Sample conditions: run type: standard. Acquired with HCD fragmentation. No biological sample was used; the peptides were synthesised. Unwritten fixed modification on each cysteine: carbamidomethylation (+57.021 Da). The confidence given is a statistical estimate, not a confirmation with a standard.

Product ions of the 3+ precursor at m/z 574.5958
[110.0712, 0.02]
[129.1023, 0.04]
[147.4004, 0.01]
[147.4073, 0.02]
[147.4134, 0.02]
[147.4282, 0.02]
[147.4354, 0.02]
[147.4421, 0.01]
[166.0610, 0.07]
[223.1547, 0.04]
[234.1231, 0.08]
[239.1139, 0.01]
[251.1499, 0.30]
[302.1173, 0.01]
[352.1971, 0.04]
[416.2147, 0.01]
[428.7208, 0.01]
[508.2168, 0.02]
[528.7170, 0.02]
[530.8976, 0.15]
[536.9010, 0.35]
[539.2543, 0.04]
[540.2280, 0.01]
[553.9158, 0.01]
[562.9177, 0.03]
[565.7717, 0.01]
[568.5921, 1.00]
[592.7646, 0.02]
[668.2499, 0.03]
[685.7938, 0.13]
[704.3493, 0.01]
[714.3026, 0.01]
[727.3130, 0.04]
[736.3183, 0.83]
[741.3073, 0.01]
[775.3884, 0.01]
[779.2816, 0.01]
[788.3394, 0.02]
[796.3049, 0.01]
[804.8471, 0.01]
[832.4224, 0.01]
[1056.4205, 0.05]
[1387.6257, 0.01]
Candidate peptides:
* IHTGEKPYQCGSCGK 99%
PTMs: only the fixed ones
Theoretical neutral mass: 1720.7661 Da
Error: -0.3 ppm
Share of listed intensity explained: 84%
Backbone bonds with an ion: 9 of 14
Observed mass: 1720.766 Da
Peak identities: H immonium at 110.0712 | y1-H2O at 129.1023 | a2 at 223.1547 | int(HT) at 239.1139 | b2 at 251.1499 | b3 at 352.1971 | int(TGEK) at 416.2147 | y5 at 508.2168 | y9++ at 528.7170 | y14+++ at 536.9010 | precursor-H2O+++ at 568.5921 | y10++ at 592.7646 | y6 at 668.2499 | y12++ at 685.7938 | y13-H2O++ at 727.3130 | y13++ at 736.3183 | y7-NH3 at 779.2816 | b14++ at 788.3394 | y7 at 796.3049 | y14++ at 804.8471 | y9 at 1056.4205